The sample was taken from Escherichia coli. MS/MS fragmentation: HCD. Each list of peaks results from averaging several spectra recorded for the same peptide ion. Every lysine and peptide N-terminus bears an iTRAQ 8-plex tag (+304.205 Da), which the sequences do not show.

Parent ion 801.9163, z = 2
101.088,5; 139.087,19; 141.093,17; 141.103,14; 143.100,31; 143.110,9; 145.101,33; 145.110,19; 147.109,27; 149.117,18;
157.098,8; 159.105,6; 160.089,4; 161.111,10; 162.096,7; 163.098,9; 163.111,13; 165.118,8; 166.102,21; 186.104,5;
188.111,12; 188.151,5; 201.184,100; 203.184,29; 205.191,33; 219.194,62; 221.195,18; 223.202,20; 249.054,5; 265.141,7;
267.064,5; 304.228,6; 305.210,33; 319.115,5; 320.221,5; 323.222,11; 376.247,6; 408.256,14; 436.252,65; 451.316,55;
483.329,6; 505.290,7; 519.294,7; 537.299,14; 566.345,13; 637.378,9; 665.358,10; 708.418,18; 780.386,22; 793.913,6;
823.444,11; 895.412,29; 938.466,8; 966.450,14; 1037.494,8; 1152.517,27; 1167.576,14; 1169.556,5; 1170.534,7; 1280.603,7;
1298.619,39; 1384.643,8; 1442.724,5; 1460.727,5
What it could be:
1) MTQDDAADK	almost certain
Chemical formula: C52[13C]14H111N17[15N]2O24S
Calculated monoisotopic mass: 1601.8180 Da
Protein match: Dipeptide and tripeptide permease A (dtpA, P77304)
Residues: 485-493
Species: Escherichia coli
Residues the ladder does not order: none
Fragment matches:
305.210	intact tag
408.256	a1
436.252	b1
451.316	y1
519.294	b2-H2O
537.299	b2
566.345	y2
637.378	y3
665.358	b3
708.418	y4
780.386	b4
823.444	y5
895.412	b5
938.466	y6
966.450	b6
1037.494	b7
1152.517	b8
1167.576	y8